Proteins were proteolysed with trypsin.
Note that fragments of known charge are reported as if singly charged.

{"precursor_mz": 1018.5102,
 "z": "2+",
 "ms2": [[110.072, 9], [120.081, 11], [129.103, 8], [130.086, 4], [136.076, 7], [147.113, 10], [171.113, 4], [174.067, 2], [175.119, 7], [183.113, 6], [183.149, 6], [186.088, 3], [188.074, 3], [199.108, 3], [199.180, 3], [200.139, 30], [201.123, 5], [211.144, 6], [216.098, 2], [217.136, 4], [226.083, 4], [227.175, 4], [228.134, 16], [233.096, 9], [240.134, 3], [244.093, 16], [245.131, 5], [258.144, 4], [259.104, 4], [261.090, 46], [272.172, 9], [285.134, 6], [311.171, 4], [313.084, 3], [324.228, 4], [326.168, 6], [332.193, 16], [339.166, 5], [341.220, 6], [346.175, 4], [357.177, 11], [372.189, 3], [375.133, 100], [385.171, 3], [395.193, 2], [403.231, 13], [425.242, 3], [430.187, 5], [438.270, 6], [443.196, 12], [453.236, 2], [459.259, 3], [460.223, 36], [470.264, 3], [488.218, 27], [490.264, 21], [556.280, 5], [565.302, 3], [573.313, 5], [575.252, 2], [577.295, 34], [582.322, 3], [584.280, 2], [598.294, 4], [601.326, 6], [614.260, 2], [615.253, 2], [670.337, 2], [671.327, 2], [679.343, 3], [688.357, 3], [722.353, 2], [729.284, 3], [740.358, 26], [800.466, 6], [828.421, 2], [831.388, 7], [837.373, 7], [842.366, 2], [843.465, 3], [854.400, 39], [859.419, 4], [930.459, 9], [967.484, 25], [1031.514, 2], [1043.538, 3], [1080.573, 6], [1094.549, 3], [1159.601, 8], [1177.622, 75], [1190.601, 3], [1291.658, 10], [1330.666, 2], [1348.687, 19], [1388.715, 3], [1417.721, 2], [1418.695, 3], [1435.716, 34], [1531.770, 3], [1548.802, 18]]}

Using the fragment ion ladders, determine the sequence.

Converting the precursor at m/z 1018.5102 (2+) to neutral mass gives 2035.006 Da.

The y ladder begins at 19.018 (water plus a proton) and is read from the C-terminus:
y1 147.113: +128.095 = K
y3 332.193: +185.080 = a gap that may be A + N, or G + Q (this step gives no order)
y4 403.231: +71.038 = A
y5 490.264: +87.033 = S
y6 577.295: +87.031 = S
y7 740.358: +163.063 = Y
y8 854.400: +114.042 = N
y9 967.484: +113.084 = L/I
y10 1080.573: +113.089 = L/I
y11 1177.622: +97.049 = P
y12 1291.658: +114.036 = N
y13 1348.687: +57.029 = G
y14 1435.716: +87.029 = S
y15 1548.802: +113.086 = L/I
What remains between the final y ion and the whole peptide (MH+)? 487.21 = a stretch of undetermined residues

The b series is read from the N-terminus and starts from a proton (1.007):
b2 261.090: +260.083 = a gap that may be E + M (this step gives no order)
b3 375.133: +114.043 = N
b4 488.218: +113.085 = L/I

From these steps alone: <260.083>NLLSGNPLLNYSSA<185.080>K. L = Leu or Ile.

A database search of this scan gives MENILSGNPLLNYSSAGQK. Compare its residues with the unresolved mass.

ME accounts for the 260.083 gap (calc. 260.083).
GQ accounts for the 185.080 gap (calc. 185.080).
Peptide mass: 2035.004 Da (calculated).

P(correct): 99%
Annotated peaks:
129.103	y1-H2O
130.086	y1-NH3
136.076	immonium Y
147.113	y1
183.113	internal LS-H2O
183.149	internal PL-CO
186.088	internal GQ
199.180	internal IL-CO
200.139	internal NI-CO
201.123	internal LS
211.144	internal PL
216.098	internal SAG
226.083	internal EN-H2O
227.175	internal IL
228.134	internal NI
233.096	a2
244.093	internal EN
258.144	y2-NH3
259.104	internal SGN
261.090	b2
324.228	internal PLL
332.193	y3
339.166	internal ENI-H2O
341.220	internal NIL
357.177	internal ENI
372.189	internal LSGN
375.133	b3
403.231	y4
438.270	internal NPLL
460.223	a4
470.264	internal ENIL
488.218	b4
490.264	y5
577.295	y6
584.280	b5-NH3
722.353	y7-H2O
740.358	y7
837.373	y8-NH3
842.366	b8-NH3
854.400	y8
967.484	y9
1080.573	y10
1159.601	y11-H2O
1177.622	y11
1291.658	y12
1330.666	y13-H2O
1348.687	y13
1418.695	y14-NH3
1435.716	y14
1531.770	y15-NH3
1548.802	y15